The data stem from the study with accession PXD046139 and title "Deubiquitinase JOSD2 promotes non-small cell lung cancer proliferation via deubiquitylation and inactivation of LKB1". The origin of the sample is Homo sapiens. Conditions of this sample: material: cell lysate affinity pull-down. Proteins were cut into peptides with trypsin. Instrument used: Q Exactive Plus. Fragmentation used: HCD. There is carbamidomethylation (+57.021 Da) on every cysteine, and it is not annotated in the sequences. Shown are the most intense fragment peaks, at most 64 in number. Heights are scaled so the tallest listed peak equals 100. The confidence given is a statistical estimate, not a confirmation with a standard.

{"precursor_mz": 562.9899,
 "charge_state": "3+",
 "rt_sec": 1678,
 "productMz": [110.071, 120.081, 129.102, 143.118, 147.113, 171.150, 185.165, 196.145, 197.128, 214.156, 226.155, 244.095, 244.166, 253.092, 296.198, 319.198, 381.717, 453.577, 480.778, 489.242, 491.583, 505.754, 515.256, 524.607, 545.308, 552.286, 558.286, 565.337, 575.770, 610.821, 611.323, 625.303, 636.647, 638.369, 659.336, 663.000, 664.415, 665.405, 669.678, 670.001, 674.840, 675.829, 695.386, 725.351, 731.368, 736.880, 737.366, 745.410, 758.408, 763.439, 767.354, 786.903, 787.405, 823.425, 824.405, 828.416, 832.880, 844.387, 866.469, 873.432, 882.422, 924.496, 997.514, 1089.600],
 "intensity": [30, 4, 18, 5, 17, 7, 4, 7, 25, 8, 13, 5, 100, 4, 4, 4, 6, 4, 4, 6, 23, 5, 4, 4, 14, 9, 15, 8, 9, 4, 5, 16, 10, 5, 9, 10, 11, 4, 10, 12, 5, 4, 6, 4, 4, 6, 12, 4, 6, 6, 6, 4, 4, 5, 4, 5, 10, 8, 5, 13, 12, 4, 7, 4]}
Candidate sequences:
- VVRPQDQTVVFVATK [fairly confident, 85%]
From protein: ATP-dependent RNA helicase DDX54 (DDX54, Q8TDD1)
Protein positions: 334-348
Protein's organism: Homo sapiens
Neutral mass: 1685.948 Da
Peptide ends: one end was not made by the enzyme
Matched peaks:
F immonium 120.081
y1-H2O 129.102
y1 147.113
a2 171.150
y3 319.198
y10-H2O²⁺ 545.308
y5 565.337
y6 664.415
b6 695.386
b8 924.496
y10-H2O 1089.600